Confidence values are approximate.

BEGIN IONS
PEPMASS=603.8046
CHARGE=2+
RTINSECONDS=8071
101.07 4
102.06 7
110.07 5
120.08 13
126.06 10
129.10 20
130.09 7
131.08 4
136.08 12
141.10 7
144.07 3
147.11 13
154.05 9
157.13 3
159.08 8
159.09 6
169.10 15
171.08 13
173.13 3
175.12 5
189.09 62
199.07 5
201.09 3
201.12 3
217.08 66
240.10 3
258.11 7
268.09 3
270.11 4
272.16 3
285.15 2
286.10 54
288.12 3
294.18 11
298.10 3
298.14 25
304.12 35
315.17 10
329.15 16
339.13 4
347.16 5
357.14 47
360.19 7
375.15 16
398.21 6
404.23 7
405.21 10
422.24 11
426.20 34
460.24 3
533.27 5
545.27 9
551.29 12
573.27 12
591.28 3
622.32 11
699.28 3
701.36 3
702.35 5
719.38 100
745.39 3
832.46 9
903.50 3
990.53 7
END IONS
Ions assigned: 147.11 -> y1 +K, 294.18 -> y2 +F, 422.24 -> y3 +Q, 551.29 -> y4 +E, 622.32 -> y5 +A, 719.38 -> y6 +P, 360.19 -> y6^2, 832.46 -> y7 +I, 903.50 -> y8 +A, 990.53 -> y9 +S, 217.08 -> b2 +SE, 304.12 -> b3 +S, 375.15 -> b4 +A, 129.10 -> y1-18, 130.09 -> y1-17, 404.23 -> y3-18, 405.21 -> y3-17, 533.27 -> y4-18, 701.36 -> y6-18, 702.35 -> y6-17, 199.07 -> b2-18, 286.10 -> b3-18, 357.14 -> b4-18, 189.09 -> a2, 347.16 -> a4, 131.08 -> SA-28 internal, 141.10 -> PA-28 internal, 159.08 -> SA internal, 169.10 -> PA internal, 201.09 -> AE internal, 240.10 -> EQ-18 internal, 258.11 -> EQ internal, 270.11 -> ESA-18 internal, 272.16 -> SAI internal, 288.12 -> ESA internal, 298.14 -> PAE internal, 329.15 -> AEQ internal, 426.20 -> PAEQ internal, 573.27 -> PAEQF internal, 101.07 -> Q immonium, 102.06 -> E immonium, 120.08 -> F immonium
Peptide call: SESAIPAEQFK [0.99]
Chemical formula: C53H83N13O19
Calculated mass: 1205.5928 Da
Mass error: +1.5 ppm
Matched intensity: 85%
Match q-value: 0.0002
Order not shown by the fragments: S1-E2

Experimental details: Re-analysis of ten public label-free fecal metaproteomics datasets from healthy adults across several countries, aiming to define core and variable gut microbial functions and taxon contributions to metabolic pathways. Results are rank-based or averaged across datasets because preparation and analytical methods differ. Recorded for this sample: organism: human gut metagenome; material: feces; clinical group: healthy. The protease used was trypsin. Spectra were recorded on orbitrap using HCD fragmentation.